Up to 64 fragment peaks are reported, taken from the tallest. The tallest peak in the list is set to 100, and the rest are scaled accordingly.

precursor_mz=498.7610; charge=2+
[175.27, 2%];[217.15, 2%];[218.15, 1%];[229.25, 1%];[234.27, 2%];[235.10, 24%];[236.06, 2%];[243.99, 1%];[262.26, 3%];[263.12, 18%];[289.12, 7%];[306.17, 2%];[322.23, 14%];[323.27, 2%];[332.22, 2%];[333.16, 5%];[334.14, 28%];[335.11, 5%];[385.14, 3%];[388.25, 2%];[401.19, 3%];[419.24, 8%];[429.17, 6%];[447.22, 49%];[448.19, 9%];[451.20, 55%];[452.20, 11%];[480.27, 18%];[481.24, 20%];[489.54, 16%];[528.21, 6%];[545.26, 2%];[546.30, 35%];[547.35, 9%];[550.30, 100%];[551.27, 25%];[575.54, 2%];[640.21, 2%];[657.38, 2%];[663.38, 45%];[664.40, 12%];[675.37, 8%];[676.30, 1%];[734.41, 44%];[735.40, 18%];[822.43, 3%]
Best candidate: N[Deamidated]FALVEFR
Confidence in the match: very strong, 99%
Mods: deamidation on N1; Theoretical neutral mass: 995.5076 Da; Matched intensity: 86%; Backbone bonds with an ion: 6 of 7; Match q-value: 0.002
Explained peaks: 550.30: y4, 451.20: y3, 447.22: b4, 663.38: y5, 734.41: y6, 546.30: b5, 334.14: b3, 551.27: y4 isotope, 235.10: a2, 263.12: b2, 735.40: y6 isotope, 489.54: parent-H2O^2+, 322.23: y2, 664.40: y5 isotope, 452.20: y3 isotope, 547.35: b5 isotope, 448.19: b4 isotope, 419.24: a4, 675.37: b6, 429.17: b4-H2O, 528.21: b5-H2O, 822.43: b7, 657.38: b6-H2O, 306.17: a3, 676.30: b6 isotope

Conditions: Material from Arabidopsis thaliana was analysed. Protease used: trypsin. Mass spectrometer: LTQ Orbitrap Velos. Fragment m/z values are accurate only to about 0.5.